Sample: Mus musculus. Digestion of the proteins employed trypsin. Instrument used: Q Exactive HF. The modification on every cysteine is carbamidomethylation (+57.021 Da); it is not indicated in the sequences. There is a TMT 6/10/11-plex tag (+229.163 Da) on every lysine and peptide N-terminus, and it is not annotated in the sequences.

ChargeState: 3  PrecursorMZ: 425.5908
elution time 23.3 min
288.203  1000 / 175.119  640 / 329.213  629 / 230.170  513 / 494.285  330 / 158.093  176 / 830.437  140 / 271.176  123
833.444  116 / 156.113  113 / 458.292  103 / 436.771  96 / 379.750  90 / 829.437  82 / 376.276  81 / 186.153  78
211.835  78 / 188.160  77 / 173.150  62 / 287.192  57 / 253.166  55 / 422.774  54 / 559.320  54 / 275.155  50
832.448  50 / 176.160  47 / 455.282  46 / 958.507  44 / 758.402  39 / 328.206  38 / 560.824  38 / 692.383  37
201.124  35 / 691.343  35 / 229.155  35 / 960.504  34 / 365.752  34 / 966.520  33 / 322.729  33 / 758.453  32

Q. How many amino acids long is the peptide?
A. Residues: 7.

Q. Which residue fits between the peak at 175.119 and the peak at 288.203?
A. Difference 113.084, in line with leucine or isoleucine (L/I) (residue mass 113.084).

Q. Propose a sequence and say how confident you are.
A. GKNNDLR, high, 99%

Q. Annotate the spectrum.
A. [(158.093, "y1-NH3"), (175.119, "y1"), (230.170, "tag ion"), (271.176, "y2-NH3"), (287.192, "b1"), (288.203, "y2"), (322.729, "b2²⁺"), (379.750, "b3²⁺"), (436.771, "b4²⁺"), (494.285, "b5²⁺")]

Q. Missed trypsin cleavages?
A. 1, after K2.

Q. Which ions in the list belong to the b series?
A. b1, b2, b3, b4 and b5.

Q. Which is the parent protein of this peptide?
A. Ribosome-binding protein 1 (Rrbp1, Q99PL5), residues 1215 to 1221.

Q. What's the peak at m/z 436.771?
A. Ion: b4²⁺. m/z: 436.771. Corresponds to the first 4 residues (GKNN), charge 2+.